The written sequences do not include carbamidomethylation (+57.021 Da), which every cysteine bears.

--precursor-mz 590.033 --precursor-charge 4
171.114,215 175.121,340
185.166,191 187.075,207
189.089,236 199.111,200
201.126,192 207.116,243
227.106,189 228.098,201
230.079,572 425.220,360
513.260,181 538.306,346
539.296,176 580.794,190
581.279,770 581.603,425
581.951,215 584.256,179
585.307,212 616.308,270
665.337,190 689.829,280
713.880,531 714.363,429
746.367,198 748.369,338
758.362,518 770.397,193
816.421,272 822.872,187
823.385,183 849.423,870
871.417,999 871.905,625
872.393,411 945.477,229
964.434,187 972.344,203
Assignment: TSGLAGEPEGELSKEDHENTEK
How sure: 60%
Explained peaks: 758.362 [y13++] | 189.089 [b2] | 228.098 [b3-H2O] | 964.434 [y17++] | 822.872 [y14++]

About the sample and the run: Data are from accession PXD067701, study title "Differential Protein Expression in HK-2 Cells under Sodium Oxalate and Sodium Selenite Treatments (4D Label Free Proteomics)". Taxon: Homo sapiens. Sample conditions: strain: HK-2; material: cells; treatment: sodium oxalate. Enzymatic digestion was performed using trypsin. MS instrument: Q Exactive | fragmentation: HCD.